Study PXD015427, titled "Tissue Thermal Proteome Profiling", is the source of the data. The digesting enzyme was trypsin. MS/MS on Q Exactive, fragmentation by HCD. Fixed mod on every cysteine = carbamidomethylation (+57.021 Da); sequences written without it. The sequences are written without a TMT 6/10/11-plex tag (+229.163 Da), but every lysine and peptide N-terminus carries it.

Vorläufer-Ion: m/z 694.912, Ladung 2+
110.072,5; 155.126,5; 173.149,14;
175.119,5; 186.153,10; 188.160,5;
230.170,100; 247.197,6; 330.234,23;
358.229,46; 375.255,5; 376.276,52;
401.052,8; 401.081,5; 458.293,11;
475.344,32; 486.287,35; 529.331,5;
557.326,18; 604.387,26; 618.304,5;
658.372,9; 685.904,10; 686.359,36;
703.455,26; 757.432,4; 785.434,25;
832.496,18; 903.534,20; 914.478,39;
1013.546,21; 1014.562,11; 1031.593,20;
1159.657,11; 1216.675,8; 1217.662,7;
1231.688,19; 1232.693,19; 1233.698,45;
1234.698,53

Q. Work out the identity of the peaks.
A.
y1 +K: 376.276
y2 +V: 475.344
y3 +E: 604.387
y4 +V: 703.455
y5 +E: 832.496
y6 +A: 903.534
y7 +Q: 1031.593
b1 +Q: 358.229
b2 +Q: 486.287
b3 +A: 557.326
b5 +EV: 785.434
b6 +E: 914.478
b7 +V: 1013.546
y7-NH3: 1014.562
a1: 330.234
a2: 458.293
a3: 529.331
p-H2O++: 685.904
tag ion: 230.170

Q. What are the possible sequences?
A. QQAEVEVK
How sure: secure, 99%

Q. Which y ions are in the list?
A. y1, y2, y3, y4, y5, y6 and y7.

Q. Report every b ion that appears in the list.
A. b1, b2, b3, b5, b6 and b7.